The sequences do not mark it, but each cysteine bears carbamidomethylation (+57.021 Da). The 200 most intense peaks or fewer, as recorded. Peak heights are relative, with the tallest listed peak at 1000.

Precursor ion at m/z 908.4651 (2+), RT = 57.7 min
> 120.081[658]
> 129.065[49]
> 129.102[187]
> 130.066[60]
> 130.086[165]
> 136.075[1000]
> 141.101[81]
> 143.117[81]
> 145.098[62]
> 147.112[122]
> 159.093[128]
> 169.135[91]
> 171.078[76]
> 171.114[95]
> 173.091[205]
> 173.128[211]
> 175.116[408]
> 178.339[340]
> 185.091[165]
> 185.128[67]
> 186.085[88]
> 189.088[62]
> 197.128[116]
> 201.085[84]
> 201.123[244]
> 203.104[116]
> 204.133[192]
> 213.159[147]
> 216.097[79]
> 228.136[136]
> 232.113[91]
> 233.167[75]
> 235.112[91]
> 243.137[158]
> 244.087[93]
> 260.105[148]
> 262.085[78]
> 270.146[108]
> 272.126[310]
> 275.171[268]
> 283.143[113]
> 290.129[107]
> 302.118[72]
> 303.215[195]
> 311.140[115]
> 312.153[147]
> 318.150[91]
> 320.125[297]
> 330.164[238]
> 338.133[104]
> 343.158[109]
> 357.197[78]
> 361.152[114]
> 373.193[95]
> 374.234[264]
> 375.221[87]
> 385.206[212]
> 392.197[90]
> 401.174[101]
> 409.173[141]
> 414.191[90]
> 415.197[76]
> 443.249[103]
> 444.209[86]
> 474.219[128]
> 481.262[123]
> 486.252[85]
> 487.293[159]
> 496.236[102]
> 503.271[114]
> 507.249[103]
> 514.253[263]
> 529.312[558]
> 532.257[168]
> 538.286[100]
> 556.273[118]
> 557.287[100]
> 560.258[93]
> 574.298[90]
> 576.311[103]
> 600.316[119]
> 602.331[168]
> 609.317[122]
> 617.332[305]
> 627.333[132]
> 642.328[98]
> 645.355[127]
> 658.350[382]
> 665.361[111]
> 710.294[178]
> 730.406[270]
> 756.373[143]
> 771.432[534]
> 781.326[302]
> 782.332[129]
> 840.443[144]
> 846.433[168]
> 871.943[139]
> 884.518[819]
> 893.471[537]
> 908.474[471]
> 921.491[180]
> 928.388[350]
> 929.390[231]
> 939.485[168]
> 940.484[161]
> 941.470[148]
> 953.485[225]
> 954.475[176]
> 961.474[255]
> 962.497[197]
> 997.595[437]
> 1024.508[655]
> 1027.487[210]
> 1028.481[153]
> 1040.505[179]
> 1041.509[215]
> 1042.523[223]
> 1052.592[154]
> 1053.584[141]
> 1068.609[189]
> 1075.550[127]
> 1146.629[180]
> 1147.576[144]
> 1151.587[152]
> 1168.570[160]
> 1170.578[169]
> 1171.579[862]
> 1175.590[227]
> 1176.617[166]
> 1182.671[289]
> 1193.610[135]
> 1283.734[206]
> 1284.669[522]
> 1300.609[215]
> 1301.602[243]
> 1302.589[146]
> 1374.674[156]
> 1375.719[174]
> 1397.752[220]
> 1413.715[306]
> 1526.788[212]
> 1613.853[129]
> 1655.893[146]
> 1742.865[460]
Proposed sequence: TTSLELFMYLNEVAGK (0.99)
Chemical formula: C82H130N18O26S; Calculated mass: 1814.9124 Da; Precursor error: +1.8 ppm; Matched intensity: 32%; Protein: Argininosuccinate synthase (Ass1, P16460); Position in protein: 245-260; Organism: Mus musculus; Measured neutral mass: 1814.916 Da
Peak identities: 120.08 (imm(F)), 129.10 (y1-H2O), 130.09 (y1-NH3), 136.08 (imm(Y)), 147.11 (y1), 185.09 (b2-H2O), 203.10 (b2), 204.13 (y2), 272.13 (b3-H2O), 275.17 (y3), 290.13 (b3), 312.15 (int SLE-H2O), 330.16 (int SLE), 343.16 (int NEV), 374.23 (y4), 385.21 (b4-H2O), 392.20 (int LFM), 443.25 (int SLEL), 486.25 (y5-NH3), 514.25 (b5-H2O), 532.26 (b5), 617.33 (y6), 627.33 (b6-H2O), 645.36 (b6), 730.41 (y7), 893.47 (y8), 1024.51 (y9), 1171.58 (y10), 1284.67 (y11), 1413.72 (y12), 1526.79 (y13), 1613.85 (y14)
Probable co-eluting peptide: SSYATCVLVSEENTNAIIIEPEKR (3+), giving 303.22 (y2), 338.13 (b3), 409.17 (b4), 529.31 (y4), 658.35 (y5), 771.43 (y6), 884.52 (y7), 997.60 (y8), 1283.73 (y11)

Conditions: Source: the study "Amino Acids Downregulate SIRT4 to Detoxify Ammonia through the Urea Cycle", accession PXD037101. The sample was taken from Mus musculus. The sample: material: liver; extract: carbamyl-lysine peptide immunoenrichment. Proteins were cut into peptides with trypsin. Instrument and fragmentation method: Orbitrap Fusion Lumos, HCD.